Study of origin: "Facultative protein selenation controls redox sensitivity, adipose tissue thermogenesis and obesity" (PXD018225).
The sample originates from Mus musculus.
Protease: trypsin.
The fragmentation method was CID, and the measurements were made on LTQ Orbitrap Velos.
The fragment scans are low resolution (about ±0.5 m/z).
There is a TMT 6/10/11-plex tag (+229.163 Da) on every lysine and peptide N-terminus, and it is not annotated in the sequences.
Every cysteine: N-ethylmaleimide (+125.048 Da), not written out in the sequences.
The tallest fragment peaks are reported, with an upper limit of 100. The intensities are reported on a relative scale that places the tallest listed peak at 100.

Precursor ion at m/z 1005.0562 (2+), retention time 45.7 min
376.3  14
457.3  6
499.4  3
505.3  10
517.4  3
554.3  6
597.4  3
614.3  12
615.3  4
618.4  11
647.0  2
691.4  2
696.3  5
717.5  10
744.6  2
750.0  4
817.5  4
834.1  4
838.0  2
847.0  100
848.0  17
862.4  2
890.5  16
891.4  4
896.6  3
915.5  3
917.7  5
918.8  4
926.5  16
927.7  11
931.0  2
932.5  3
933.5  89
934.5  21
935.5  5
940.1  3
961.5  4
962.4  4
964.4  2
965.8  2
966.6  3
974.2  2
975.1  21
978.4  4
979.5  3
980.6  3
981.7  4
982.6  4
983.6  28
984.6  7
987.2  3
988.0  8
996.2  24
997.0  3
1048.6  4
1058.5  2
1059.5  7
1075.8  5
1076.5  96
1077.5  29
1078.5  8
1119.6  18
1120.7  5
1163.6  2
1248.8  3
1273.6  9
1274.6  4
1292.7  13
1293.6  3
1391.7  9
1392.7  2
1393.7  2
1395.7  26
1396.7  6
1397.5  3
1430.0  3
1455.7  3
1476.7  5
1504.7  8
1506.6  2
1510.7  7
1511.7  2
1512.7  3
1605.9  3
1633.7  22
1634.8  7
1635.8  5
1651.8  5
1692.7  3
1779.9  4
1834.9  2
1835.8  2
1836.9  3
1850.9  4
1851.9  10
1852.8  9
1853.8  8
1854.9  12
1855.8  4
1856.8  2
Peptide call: LRDFEADSEVIEK - 0.99
PTMs: only the fixed ones; Chemical formula: C83[13C]8H147N19[15N]2O29; Intensity explained: 54%; Backbone bonds with an ion: 10 of 12; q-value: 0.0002; Precursor neutral mass: 2008.098 Da
Marked peaks: 1076.5 (b7); 933.5 (y6); 1077.5 (b7+i); 1395.7 (y10); 996.2 (precursor-18^2); 1633.7 (b12); 934.5 (y6+i); 1119.6 (y8); 890.5 (b5); 376.3 (y1); 1292.7 (b9); 614.3 (b3); 618.4 (y3); 505.3 (y2); 717.5 (y4); 1391.7 (b10); 1504.7 (b11); 1510.7 (y11); 1059.5 (b7-17); 1634.8 (b12+i); 1396.7 (y10+i); 1476.7 (a11); 1120.7 (y8+i); 961.5 (b6); 615.3 (b3+i); 891.4 (b5+i); 1293.6 (b9+i); 499.4 (b2); 915.5 (y6-18); 597.4 (b3-17); 1392.7 (b10+i); 862.4 (a5); 1511.7 (y11+i); 1058.5 (b7-18); 1163.6 (b8)